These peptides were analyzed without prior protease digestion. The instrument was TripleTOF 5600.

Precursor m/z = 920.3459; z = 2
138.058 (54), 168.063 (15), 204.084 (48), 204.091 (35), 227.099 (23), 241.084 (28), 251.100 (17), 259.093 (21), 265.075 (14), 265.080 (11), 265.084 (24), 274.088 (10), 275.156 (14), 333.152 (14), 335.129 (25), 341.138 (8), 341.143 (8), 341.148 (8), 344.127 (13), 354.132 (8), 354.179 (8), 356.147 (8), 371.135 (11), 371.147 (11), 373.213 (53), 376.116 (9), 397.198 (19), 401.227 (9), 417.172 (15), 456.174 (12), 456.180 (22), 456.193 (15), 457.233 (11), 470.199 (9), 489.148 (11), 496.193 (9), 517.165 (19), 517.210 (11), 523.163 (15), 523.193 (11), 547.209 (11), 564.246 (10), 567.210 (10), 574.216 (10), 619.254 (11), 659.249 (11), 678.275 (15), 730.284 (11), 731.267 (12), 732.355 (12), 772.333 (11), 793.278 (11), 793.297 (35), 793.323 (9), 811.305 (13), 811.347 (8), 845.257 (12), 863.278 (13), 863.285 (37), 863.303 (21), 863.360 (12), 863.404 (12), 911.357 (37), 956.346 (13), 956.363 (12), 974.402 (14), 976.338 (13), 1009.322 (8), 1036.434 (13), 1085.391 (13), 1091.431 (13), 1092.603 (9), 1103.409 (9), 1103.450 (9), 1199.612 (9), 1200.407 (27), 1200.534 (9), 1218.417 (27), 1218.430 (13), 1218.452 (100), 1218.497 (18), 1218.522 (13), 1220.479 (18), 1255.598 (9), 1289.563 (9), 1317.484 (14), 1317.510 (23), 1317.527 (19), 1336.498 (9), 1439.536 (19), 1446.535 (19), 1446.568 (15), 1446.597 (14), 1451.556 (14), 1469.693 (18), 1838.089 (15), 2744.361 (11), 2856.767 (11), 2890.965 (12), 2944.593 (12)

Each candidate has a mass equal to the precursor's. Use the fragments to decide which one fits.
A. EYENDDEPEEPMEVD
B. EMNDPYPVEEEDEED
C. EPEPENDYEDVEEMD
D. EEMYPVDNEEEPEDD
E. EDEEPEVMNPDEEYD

Choose C, EPEPENDYEDVEEMD.

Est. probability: 99%
Fragment ions: 1218.452 -> b10; 793.297 -> b7-H2O; 265.084 -> y2; 227.099 -> b2; 1317.510 -> b11; 678.275 -> b6-H2O; 523.163 -> y4; 1446.568 -> b12; 1085.391 -> b9-H2O; 811.305 -> b7; 956.363 -> b8-H2O; 376.116 -> y3-H2O; 1103.409 -> b9; 356.147 -> b3